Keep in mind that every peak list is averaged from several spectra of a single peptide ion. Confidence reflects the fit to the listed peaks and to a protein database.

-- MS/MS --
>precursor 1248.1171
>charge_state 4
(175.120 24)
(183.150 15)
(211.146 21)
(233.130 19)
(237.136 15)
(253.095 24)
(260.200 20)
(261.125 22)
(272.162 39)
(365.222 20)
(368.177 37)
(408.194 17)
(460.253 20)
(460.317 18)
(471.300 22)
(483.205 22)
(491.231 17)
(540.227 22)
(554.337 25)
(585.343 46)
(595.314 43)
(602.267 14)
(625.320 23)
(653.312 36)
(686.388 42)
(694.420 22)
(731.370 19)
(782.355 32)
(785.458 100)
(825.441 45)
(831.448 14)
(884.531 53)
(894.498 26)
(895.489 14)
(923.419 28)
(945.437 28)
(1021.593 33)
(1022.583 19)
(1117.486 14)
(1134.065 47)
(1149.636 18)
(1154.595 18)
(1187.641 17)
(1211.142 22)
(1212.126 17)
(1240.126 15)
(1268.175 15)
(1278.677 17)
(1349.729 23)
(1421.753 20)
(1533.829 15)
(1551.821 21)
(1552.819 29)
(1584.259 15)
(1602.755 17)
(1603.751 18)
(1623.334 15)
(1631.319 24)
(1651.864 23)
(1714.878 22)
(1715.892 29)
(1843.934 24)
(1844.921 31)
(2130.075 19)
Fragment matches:
  175.120 y1
  585.343 y5
  686.388 y6
  785.458 y7
  884.531 y8
  1021.593 y9
  1149.636 y10
  1278.677 y11
  1349.729 y12
  1533.829 y14
  1154.595 y21^2
  1211.142 y22^2
  1022.583 y9 13C
Matches:
- GATTMAGGKC[Carbamidomethyl]TQAALALAELC[Carbamidomethyl]YN[Deamidated]TLLEEGEKAMLAAEQHVVTPALER, 0.90
PTMs: carbamidomethylation on C10, carbamidomethylation on C21 and deamidation on N23 | Calculated mass: 4988.4392 Da | Bonds covered: 12 of 46 | Taxon: Escherichia coli | Residues the ladder does not order: G1-L25, E27-M33, L34-A35, P43-E46

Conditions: In terms of species, the sample is from Escherichia coli. The experiment used HCD for fragmentation.